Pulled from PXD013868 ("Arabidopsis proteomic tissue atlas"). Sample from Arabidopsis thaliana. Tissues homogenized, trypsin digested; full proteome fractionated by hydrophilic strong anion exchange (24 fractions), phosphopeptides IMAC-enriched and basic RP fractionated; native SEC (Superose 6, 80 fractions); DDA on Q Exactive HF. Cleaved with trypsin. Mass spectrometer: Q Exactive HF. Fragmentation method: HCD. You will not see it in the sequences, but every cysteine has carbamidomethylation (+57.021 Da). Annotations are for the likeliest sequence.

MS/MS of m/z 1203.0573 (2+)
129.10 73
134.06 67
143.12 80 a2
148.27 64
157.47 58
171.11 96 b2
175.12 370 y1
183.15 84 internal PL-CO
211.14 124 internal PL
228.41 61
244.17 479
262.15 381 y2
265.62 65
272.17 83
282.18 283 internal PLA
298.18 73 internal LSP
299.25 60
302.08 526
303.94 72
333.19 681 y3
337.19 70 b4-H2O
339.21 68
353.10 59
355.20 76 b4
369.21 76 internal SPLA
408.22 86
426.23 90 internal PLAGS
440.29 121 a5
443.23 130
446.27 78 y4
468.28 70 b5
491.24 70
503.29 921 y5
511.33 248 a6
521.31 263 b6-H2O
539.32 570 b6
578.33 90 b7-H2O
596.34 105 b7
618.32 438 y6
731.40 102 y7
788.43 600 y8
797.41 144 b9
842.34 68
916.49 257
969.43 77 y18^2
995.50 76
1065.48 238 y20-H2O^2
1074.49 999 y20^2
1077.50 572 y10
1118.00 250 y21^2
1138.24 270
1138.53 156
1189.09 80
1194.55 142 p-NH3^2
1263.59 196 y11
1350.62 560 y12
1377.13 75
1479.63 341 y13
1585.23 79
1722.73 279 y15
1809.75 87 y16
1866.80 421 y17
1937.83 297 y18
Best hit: GLSPLAGSNEESWCQ[+0.9840]GLDGLASR
Certainty: 99%
Also possible: none found
Protein match: Fructose-bisphosphate aldolase 3, chloroplastic (FBA3, Q9ZU52) | Observed mass: 2404.100 Da | Residues whose order the peaks leave open: G1-L2, C14-Q15